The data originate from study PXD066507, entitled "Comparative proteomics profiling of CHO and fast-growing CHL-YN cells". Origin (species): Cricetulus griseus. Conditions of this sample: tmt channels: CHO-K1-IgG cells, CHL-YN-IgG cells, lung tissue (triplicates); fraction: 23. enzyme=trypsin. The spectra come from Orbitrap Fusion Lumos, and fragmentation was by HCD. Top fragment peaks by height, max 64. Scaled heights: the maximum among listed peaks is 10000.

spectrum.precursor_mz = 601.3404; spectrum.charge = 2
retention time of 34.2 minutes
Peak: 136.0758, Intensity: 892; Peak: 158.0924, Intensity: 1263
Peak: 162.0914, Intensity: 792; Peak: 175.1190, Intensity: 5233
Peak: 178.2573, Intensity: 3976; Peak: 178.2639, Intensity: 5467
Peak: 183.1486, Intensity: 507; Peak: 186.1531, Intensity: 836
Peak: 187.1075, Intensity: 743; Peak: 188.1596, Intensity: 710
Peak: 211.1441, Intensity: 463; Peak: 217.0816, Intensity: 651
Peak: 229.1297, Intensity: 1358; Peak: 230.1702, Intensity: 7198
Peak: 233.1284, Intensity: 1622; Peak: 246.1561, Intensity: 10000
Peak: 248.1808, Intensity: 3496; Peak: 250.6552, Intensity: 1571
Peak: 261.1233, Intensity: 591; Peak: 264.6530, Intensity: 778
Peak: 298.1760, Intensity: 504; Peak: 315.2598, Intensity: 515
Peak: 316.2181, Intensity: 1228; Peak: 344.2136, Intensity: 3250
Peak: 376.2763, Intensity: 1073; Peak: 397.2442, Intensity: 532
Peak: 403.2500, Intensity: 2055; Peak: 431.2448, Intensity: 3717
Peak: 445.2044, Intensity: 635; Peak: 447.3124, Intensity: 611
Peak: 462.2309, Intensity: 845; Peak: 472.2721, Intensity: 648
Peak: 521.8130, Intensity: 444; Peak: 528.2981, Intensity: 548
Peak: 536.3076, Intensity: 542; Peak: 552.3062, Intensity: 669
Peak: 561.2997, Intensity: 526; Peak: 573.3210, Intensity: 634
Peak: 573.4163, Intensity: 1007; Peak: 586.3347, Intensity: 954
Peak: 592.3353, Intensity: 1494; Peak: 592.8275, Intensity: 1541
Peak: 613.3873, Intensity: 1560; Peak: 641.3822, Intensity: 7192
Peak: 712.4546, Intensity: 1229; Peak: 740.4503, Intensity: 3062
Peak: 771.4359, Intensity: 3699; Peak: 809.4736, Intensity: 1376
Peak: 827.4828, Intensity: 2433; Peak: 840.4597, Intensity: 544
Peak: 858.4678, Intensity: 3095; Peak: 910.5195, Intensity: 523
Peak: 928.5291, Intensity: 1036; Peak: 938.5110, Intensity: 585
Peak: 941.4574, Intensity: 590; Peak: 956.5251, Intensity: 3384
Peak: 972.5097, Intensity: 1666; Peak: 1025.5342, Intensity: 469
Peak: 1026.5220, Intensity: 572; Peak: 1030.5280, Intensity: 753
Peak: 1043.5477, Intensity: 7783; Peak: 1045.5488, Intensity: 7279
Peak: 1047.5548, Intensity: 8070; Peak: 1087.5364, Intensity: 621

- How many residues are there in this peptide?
  The peptide has 9 residues.

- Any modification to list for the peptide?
  Yes: a TMT 6/10/11-plex tag on the N-terminus.

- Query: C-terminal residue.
  It is arginine (R).

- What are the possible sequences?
  [TMT6plex]-NSPLVSEAR
Confidence in the match: 0.99

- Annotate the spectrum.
  - y2, 246.1561
- intact tag, 230.1702
- b4, 641.3822
- y1, 175.1190
- b2, 431.2448
- y7, 771.4359
- b7, 956.5251
- b1, 344.2136
- y8, 858.4678
- b5, 740.4503
- b6, 827.4828
- a2, 403.2500
- a4, 613.3873
- p-NH3^2+, 592.8275
- p-H2O^2+, 592.3353
- b6-H2O, 809.4736
- y2-NH3, 229.1297
- y1-NH3, 158.0924
- a5, 712.4546
- a1, 316.2181
- a7, 928.5291
- y4, 462.2309
- int VS, 187.1075
- int SE, 217.0816
- y4-NH3, 445.2044
- b7-H2O, 938.5110
- b3, 528.2981
- y8-H2O, 840.4597
- int SPLV, 397.2442
- y5, 561.2997
- int PL-CO, 183.1486
- int SPL, 298.1760
- int PL, 211.1441

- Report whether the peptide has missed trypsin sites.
  No.

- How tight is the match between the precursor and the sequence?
  Error -0.2 ppm vs. calculated m/z 601.3405.

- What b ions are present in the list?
  b1, b2, b3, b4, b5, b6 and b7.